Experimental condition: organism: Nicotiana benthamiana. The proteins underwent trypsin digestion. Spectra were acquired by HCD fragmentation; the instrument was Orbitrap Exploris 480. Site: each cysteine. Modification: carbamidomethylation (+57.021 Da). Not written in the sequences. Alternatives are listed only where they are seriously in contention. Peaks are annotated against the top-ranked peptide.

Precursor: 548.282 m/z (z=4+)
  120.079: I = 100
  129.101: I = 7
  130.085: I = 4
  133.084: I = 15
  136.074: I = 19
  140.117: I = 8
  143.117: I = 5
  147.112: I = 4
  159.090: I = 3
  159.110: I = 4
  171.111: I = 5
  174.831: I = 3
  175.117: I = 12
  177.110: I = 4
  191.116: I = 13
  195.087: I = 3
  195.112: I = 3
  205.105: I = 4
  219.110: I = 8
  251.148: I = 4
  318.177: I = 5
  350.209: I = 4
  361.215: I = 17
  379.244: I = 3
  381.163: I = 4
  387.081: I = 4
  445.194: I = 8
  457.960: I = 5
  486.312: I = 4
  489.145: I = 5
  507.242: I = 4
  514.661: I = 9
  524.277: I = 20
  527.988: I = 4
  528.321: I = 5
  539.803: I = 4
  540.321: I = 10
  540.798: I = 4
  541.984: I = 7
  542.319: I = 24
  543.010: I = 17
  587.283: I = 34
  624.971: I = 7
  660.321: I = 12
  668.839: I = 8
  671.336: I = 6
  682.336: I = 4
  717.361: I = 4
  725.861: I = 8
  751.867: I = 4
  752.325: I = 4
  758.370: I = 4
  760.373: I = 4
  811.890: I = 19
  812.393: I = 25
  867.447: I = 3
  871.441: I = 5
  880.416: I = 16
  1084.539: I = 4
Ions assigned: 175.117 = y1 +R | 361.215 = y3 +SV | 524.277 = y4 +Y | 671.336 = y5 +F | 758.370 = y6 +S | 668.839 = y11^2+ | 725.861 = y12^2+ +N | 811.890 = y14^2+ +GD | 880.416 = y15^2+ +H | 587.283 = y15^3+ | 624.971 = y16^3+ +I | 219.110 = b2 +FA | 318.177 = b3 +V | 660.321 = b12^2+ | 760.373 = b14^2+ +IS | 507.242 = y4-NH3 | 717.361 = y12-NH3^2+ | 751.867 = b14-NH3^2+ | 191.116 = a2 | 143.117 = internal AV-CO | 171.111 = internal AV | 195.087 = internal HG | 251.148 = internal IH | 120.079 = imm(F) | 136.074 = imm(Y) | 812.393 = y14^2+ M+1
Candidate: FAVIHGDNPRPDISFYSVR
Estimated confidence: confident, 99%
Molecular formula: C100H148N28O28 | Matched intensity: 65% | Cleavages seen: 12 of 18 | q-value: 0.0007 | Neutral mass: 2189.099 Da